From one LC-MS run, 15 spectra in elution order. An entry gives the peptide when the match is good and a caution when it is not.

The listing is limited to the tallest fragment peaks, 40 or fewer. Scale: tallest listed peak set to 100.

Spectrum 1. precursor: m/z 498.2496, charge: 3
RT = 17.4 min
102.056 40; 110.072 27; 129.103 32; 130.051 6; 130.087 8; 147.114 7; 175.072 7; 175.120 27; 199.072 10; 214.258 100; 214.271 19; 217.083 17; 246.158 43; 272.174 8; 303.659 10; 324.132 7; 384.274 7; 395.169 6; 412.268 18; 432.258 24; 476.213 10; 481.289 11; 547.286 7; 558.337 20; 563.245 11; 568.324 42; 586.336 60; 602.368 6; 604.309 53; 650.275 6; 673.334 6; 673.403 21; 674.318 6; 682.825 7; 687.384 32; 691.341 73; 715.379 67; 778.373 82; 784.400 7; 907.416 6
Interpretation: VRGVSSESSGDREK, probability 99%
Peak annotations:
147.114  y1+
432.258  y3+
547.286  y4+
604.309  y5+
691.341  y6+
778.373  y7+
907.416  y8+
412.268  b4+
586.336  b6+
715.379  b7+
129.103  y1-H2O+
130.087  y1-NH3+
673.334  y6-H2O+
674.318  y6-NH3+
481.289  b5-H2O+
568.324  b6-H2O+
784.400  b8-H2O+
384.274  a4+
558.337  a6+
687.384  a7+
175.072  SS internal
199.072  SE-H2O internal
217.083  SE internal
102.056  E immonium

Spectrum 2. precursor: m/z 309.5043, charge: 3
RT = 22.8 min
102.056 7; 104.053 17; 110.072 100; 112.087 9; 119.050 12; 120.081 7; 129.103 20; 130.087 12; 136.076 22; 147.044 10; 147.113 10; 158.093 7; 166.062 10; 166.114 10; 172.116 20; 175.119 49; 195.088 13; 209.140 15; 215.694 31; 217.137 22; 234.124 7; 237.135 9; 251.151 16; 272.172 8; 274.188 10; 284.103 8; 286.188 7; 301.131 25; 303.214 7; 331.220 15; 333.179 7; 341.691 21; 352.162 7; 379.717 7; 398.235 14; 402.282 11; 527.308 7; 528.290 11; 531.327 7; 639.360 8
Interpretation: MLHVDRR, probability 95%
Peak annotations:
175.119  y1+
331.220  y2+
166.114  y2++
341.691  y5++
398.235  y6++
158.093  y1-NH3+
527.308  y4-H2O+
528.290  y4-NH3+
333.179  y5-NH3++
217.137  a2+
209.140  HV-CO internal
237.135  HV internal
251.151  LH internal
352.162  HVD internal
104.053  M immonium
110.072  H immonium
112.087  R-NH3 immonium

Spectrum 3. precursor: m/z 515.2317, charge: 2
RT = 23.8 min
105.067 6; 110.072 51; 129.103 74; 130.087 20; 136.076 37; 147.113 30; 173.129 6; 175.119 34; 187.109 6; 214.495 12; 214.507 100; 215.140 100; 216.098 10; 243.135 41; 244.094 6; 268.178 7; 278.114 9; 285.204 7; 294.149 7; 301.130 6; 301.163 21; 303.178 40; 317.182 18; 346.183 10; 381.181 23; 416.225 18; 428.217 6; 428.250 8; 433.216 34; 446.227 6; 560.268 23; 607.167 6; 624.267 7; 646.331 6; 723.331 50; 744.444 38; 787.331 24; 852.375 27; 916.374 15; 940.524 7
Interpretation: IEYNESM(ox)K, probability 99%
Peak annotations:
147.113  y1+
294.149  y2+
381.181  y3+
624.267  y5+
787.331  y6+
916.374  y7+
243.135  b2+
129.103  y1-H2O+
130.087  y1-NH3+
317.182  y3-CH4SO+
446.227  y4-CH4SO+
560.268  y5-CH4SO+
723.331  y6-CH4SO+
852.375  y7-CH4SO+
215.140  a2+
136.076  Y immonium

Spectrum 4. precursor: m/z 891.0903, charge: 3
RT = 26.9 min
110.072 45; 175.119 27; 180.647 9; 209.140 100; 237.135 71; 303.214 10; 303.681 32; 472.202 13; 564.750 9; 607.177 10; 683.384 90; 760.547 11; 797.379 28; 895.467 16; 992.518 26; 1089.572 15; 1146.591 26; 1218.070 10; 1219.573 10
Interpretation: HVTTAEGTPGTTDQEGPPPDGPPEKR, probability 90%
Peak annotations:
175.119  y1+
303.214  y2+
683.384  y6+
895.467  y8+
992.518  y9+
1089.572  y10+
1146.591  y11+
1218.070  y24++
237.135  b2+
797.379  b8+
209.140  a2+
472.202  PGTTD internal
110.072  H immonium

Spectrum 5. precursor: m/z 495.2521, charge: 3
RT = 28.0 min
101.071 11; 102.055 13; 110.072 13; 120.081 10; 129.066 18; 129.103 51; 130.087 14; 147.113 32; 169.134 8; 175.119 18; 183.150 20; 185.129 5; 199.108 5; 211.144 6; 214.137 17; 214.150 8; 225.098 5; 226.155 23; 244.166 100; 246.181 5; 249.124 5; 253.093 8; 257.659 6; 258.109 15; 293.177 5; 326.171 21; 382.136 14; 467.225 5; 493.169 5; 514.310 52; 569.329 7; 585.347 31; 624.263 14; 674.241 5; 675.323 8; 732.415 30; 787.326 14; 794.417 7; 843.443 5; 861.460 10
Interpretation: LEDHEYKPLDPK, probability 90%
Peak annotations:
147.113  y1+
244.166  y2+
569.329  y5+
624.263  b5+
787.326  b6+
129.103  y1-H2O+
130.087  y1-NH3+
226.155  y2-H2O+
326.171  PLD internal
382.136  EDH internal
102.055  E immonium
110.072  H immonium

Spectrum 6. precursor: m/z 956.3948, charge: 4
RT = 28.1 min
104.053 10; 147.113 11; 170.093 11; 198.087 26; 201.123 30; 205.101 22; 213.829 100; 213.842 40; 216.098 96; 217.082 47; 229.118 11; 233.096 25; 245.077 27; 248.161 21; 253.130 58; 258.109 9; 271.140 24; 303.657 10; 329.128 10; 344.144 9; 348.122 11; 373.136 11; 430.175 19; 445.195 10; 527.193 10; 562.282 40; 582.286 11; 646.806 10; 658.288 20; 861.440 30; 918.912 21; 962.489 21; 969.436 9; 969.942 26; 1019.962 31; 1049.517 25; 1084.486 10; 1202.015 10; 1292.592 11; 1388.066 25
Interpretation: GGTMTDLDEQEDESM(ox)ETTGKDEDENSTGNKGEQTK, probability 90%
Peak annotations:
147.113  y1+
248.161  y2+
253.130  y4++
562.282  y5+
861.440  y8+
962.489  y9+
1049.517  y10+
582.286  y11++
1292.592  y12+
646.806  y12++
918.912  y17++
969.436  y18++
1019.962  y19++
1084.486  y20++
1388.066  y25++
216.098  b3+
198.087  b3-H2O+
329.128  b4-H2O+
430.175  b5-H2O+
658.288  b7-H2O+
201.123  DL-CO internal
205.101  TM-CO internal
217.082  TD internal
229.118  DL internal
233.096  TM internal
245.077  DE internal
258.109  EQ internal
344.144  DLD internal
348.122  MTD internal
373.136  DEQ internal
445.195  TDLD internal
104.053  M immonium

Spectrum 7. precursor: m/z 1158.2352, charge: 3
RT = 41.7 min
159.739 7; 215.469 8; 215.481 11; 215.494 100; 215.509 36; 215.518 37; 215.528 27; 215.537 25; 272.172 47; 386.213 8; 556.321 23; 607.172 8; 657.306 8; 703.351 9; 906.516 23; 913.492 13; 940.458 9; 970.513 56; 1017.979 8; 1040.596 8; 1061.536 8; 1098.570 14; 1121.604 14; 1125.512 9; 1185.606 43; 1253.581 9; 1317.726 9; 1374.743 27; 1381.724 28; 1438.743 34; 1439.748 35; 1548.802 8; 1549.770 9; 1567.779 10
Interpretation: GM(ox)QGPPHPHGIQGGPGSQGIQGPVSQGPLM(ox)GLNPR, probability 90%
Peak annotations:
272.172  y2+
386.213  y3+
556.321  y5+
703.351  y6+
913.492  y8+
970.513  y9+
1098.570  y10+
1185.606  y11+
1381.724  y13+
1438.743  y14+
1125.512  b11+
1253.581  b12+
1017.979  b21++
906.516  y9-CH4SO+
1121.604  y11-CH4SO+
1317.726  y13-CH4SO+
1374.743  y14-CH4SO+
1548.802  y15-H2O+
1549.770  y15-NH3+
657.306  b7-CH4SO+
1439.748  y14+ isotope

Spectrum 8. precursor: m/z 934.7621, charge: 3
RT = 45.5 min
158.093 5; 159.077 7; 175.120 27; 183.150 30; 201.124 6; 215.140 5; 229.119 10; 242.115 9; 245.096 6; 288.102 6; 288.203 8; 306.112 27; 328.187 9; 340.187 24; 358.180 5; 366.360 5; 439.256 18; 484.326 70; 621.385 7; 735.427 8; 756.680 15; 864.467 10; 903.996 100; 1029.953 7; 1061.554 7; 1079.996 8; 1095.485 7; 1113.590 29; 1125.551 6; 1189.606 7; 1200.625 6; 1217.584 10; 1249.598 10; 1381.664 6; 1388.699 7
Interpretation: SAM(ox)PIEVMMNETAQQNM(ox)ENHPVIR, probability 70%; alternatively SAM(ox)PLEVMMNETAQQNM(ox)ENHPVIR, probability 20%
Leucine and isoleucine cannot be told apart here.
Peak annotations, assuming the first:
175.120  y1+
288.203  y2+
484.326  y4+
621.385  y5+
735.427  y6+
864.467  y7+
1125.551  y9+
1381.664  y11+
1029.953  y17++
159.077  b2+
306.112  b3+
158.093  y1-NH3+
1061.554  y9-CH4SO+
1189.606  y10-CH4SO+
1388.699  y12-CH4SO+
242.115  b3-CH4SO+
288.102  b3-H2O+
340.187  PIE internal
358.180  M(ox)PI internal
439.256  PIEV internal

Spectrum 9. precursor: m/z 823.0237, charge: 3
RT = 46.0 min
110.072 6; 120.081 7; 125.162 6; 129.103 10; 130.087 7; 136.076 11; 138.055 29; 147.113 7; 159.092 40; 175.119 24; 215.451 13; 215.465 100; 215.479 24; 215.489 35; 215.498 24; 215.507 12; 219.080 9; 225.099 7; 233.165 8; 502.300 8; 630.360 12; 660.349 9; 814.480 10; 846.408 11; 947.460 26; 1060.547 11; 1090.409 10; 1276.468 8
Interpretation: AM(ox)TWSHNDMWMLTADHGGYVK, probability 85%; alternatively AMTWSHNDM(ox)WMLTADHGGYVK, probability 5%
Too few site-determining ions to place the modification firmly.
Peak annotations, assuming the first:
147.113  y1+
660.349  y6+
846.408  y8+
947.460  y9+
1060.547  y10+
219.080  b2+
1090.409  b9+
129.103  y1-H2O+
130.087  y1-NH3+
110.072  H immonium
136.076  Y immonium
159.092  W immonium

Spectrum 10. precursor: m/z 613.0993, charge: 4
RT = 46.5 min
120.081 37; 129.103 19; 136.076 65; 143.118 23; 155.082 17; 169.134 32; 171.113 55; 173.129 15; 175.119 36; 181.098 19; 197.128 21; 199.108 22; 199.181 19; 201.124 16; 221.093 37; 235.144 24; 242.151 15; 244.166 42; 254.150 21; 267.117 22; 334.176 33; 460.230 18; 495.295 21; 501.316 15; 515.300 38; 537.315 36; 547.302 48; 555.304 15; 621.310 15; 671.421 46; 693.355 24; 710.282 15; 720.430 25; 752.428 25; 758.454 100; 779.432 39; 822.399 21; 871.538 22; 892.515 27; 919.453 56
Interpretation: VAAPVGPVGPTPTVLPM(ox)GAPVPRPR, probability 90%
Peak annotations:
175.119  y1+
547.302  y10++
752.428  y14++
171.113  b2+
242.151  b3+
495.295  b6+
515.300  y10-CH4SO++
720.430  y14-CH4SO++
143.118  a2+

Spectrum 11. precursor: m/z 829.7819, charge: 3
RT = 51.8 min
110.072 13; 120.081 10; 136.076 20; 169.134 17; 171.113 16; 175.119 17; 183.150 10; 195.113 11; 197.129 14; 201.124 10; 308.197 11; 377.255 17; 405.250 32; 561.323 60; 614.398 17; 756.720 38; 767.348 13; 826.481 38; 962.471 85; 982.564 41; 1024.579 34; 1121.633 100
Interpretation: VPPPPETPM(ox)PPPLPPTPDQVIVR, probability 90%
Peak annotations:
175.119  y1+
614.398  y5+
826.481  y7+
1024.579  y9+
1121.633  y10+
561.323  y10++
197.129  b2+
962.471  b9+
169.134  a2+
195.113  PP internal
308.197  PPL internal
405.250  PPPL internal

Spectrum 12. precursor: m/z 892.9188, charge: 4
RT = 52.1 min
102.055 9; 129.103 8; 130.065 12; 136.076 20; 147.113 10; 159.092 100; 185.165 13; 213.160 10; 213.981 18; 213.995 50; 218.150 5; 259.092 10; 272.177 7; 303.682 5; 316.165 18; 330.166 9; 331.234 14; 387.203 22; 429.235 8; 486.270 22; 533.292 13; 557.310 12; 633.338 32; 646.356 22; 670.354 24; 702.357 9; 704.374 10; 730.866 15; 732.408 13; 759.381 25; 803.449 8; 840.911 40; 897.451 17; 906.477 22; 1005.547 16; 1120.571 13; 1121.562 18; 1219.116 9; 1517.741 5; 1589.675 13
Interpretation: LVSELSGGTGGDEEEEWLYGGPWDVHVHSDLAK, probability 99%
Peak annotations:
147.113  y1+
218.150  y2+
331.234  y3+
533.292  y5+
670.354  y6+
906.477  y8+
1005.547  y9+
1120.571  y10+
702.357  y12++
730.866  y13++
1517.741  y14+
759.381  y14++
840.911  y15++
897.451  y16++
213.160  b2+
429.235  b4+
1589.675  b16+
129.103  y1-H2O+
185.165  a2+
259.092  EE internal
330.166  SEL internal
102.055  E immonium
136.076  Y immonium
159.092  W immonium

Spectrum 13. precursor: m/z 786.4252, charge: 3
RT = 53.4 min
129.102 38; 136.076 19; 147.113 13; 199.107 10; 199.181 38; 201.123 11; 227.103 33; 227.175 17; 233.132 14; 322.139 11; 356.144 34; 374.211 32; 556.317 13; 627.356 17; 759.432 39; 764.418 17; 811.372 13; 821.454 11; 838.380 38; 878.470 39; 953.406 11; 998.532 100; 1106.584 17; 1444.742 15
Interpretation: LLM(ox)LQNALTTMLPHHAGLNPR, probability 90%
Peak annotations:
556.317  y5+
627.356  y6+
764.418  y7+
998.532  y9+
1444.742  y13+
227.175  b2+
374.211  b3+
199.181  a2+

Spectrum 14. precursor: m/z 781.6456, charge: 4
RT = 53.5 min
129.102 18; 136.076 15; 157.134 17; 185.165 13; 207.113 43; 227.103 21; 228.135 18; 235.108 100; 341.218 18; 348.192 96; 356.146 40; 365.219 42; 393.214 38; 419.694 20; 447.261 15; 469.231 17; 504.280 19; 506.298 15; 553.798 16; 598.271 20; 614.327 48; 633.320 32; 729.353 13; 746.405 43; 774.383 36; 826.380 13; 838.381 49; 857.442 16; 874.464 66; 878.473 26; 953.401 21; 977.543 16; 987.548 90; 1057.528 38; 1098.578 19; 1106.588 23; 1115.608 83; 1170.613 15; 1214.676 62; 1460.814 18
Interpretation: KGPAPELQGVEVALAPEELELDPM(ox)AM(ox)TQK, probability 90%
Peak annotations:
838.381  y7+
419.694  y7++
953.401  y8+
598.271  y10++
878.473  b9+
977.543  b10+
1106.588  b11+
553.798  b11++
1460.814  b15+
129.102  y1-H2O+
774.383  y7-CH4SO+
Probably mixed in: AYIVQLQIEDLTR/2 at m/z 781.43, with b2+ 235.108, b3+ 348.192, b4+ 447.261, y4+ 504.280, y5+ 633.320, y6+ 746.405, y7+ 874.464, y8+ 987.548, y9+ 1115.608, y10+ 1214.676

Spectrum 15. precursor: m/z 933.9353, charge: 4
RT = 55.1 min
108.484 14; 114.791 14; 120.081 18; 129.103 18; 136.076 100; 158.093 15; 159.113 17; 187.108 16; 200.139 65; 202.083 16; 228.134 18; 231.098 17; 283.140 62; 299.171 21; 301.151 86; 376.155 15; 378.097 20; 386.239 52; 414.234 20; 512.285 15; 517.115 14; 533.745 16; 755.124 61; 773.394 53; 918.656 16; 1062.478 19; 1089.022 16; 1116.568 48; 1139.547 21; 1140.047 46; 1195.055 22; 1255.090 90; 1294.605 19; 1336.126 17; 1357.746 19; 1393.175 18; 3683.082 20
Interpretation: VSNISADDM(ox)LYTETDLEESMDKIETINFHEVK, probability 90%
Peak annotations:
512.285  y4+
773.394  y6+
1116.568  y9+
1357.746  y11+
1089.022  y18++
1139.547  y19++
1336.126  y22++
187.108  b2+
301.151  b3+
414.234  b4+
1062.478  b10+
129.103  y1-H2O+
1195.055  y20-H2O++
283.140  b3-H2O+
159.113  a2+
386.239  a4+
200.139  NI-CO internal
202.083  SN internal
228.134  NI internal
231.098  TE internal
376.155  DM(ox)L internal
378.097  DDM(ox) internal
120.081  F immonium
136.076  Y immonium
1140.047  y19++ isotope

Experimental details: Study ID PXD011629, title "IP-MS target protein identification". Sample conditions: material: SDS-PAGE gel band of immunoprecipitate; treatment: immunoprecipitation with monoclonal antibody; extract: antibody pull-down, in-gel digest. The proteins were cleaved with trypsin. Fragmented using HCD.